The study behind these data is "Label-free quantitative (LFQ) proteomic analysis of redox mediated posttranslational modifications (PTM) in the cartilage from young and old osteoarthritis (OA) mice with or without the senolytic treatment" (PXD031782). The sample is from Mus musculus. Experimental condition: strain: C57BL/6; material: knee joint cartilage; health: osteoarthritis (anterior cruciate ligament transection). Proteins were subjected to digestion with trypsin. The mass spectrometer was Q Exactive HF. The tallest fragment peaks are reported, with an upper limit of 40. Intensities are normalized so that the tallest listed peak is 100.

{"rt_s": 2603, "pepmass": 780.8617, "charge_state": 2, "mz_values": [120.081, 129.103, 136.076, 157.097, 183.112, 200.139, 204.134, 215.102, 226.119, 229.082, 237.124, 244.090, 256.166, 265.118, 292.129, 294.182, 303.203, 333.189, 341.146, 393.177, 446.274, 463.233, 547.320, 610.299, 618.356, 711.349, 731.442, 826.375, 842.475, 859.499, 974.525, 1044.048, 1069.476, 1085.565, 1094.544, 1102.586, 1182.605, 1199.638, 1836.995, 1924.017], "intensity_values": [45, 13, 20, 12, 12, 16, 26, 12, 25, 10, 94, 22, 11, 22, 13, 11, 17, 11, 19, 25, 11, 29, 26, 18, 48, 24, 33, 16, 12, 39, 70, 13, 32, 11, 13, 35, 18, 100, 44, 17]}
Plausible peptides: no peptide assigned